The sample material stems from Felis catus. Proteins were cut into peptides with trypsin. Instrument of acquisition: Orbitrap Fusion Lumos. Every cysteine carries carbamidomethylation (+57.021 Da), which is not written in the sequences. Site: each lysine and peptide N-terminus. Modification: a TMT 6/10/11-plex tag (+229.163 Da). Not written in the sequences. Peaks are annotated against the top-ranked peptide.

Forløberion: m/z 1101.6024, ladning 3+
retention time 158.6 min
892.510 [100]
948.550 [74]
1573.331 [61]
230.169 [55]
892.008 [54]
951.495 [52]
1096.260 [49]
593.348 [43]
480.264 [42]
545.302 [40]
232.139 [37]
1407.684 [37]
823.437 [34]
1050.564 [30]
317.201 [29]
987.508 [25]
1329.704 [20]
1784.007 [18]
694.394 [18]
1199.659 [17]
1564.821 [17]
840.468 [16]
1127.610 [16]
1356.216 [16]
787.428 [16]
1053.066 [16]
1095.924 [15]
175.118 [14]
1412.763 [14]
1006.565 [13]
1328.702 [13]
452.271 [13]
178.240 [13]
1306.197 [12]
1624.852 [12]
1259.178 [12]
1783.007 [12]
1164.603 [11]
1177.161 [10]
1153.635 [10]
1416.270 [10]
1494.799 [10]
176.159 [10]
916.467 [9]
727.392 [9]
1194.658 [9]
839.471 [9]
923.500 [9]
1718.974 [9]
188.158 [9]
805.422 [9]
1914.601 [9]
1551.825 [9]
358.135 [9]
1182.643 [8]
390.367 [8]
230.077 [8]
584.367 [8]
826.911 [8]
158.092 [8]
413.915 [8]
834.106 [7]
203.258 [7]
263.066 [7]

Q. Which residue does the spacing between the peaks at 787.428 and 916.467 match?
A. The interval measures 129.039 and matches glutamate (E), residue mass 129.043.

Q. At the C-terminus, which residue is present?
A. Arginine, written R.

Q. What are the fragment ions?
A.
ion	m/z
y1	175.118
y2	232.139
y5	545.302
y7	787.428
y8	916.467
y9	987.508
y11	1199.659
y12	1328.702
y14	1783.007
y14²⁺	892.008
y15²⁺	948.550
b1	317.201
b2	480.264
b3	593.348
b4	694.394
b5	823.437
b6	951.495
b7	1050.564
b8	1164.603
b10	1407.684
y1-NH3	158.092
y11-NH3	1182.643
b5-H2O	805.422
a2	452.271
a6	923.500
precursor-NH3³⁺	1095.924
internal-NQD	358.135
tag ion	230.169
y14²⁺ isotope	892.510
precursor-NH3³⁺ isotope	1096.260
y12 isotope	1329.704
y14 isotope	1784.007

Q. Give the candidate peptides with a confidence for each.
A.
1) SYLTEQVNQDLPKEVLAELEALEGR: 99%

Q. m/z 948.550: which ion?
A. That's y15²⁺ at m/z 948.550, in other words the last 15 residues (LPKEVLAELEALEGR), charge 2+.